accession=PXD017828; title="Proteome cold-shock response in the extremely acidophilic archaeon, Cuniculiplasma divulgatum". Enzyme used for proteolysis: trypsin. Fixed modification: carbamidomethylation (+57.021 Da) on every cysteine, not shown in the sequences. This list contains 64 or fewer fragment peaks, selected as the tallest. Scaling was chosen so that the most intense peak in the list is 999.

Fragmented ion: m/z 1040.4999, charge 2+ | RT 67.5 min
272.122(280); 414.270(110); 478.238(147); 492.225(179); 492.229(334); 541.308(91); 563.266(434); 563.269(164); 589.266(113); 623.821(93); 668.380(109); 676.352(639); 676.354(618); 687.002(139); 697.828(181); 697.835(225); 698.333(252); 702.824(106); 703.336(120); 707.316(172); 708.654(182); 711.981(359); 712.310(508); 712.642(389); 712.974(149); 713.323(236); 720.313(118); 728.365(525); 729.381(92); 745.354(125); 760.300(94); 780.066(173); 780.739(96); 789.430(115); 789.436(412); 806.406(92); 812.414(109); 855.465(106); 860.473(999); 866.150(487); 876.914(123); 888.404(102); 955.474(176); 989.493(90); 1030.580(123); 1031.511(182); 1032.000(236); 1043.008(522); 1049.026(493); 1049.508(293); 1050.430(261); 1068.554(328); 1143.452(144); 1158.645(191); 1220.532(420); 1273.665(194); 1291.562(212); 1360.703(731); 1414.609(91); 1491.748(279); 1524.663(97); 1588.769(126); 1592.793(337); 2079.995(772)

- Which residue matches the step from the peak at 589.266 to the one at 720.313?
  The gap amounts to 131.047; the matching residue is methionine (M) at residue mass 131.040.

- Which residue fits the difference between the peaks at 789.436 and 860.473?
  A difference of 71.037 is observed; it matches alanine (A), residue mass 71.037.

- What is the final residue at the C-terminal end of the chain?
  K, lysine.

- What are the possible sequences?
  1) LDVCTMSDGAAVAILASEEK (prob. 0.99)

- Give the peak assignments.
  {"492.23": "y4", "563.27": "y5", "589.27": "b5", "676.35": "y6", "720.31": "b6", "789.44": "y7", "860.47": "y8", "876.91": "y17++", "1030.58": "y10", "1031.51": "precursor-H2O++", "1032.00": "precursor-NH3++", "1050.43": "b10", "1158.65": "y12", "1220.53": "b12", "1273.67": "y13", "1291.56": "b13", "1360.70": "y14", "1491.75": "y15", "1588.77": "b16", "1592.79": "y16", "2080.00": "precursor"}

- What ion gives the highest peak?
  Assignment for m/z 860.473: y8, i.e. the last 8 residues (AILASEEK), charge 1+.

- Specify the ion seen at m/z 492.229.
  The peak at m/z 492.229 comes from y4, that is, the last 4 residues (SEEK), charge 1+.

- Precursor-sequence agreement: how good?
  The m/z should be 1040.5005 in theory, so the error is -0.6 ppm.

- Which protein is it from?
  propanoyl-CoA C-acyltransferase (CPM_1362, A0A1R4A864), residues 210 to 229; it is shared, with other genes numbering 1.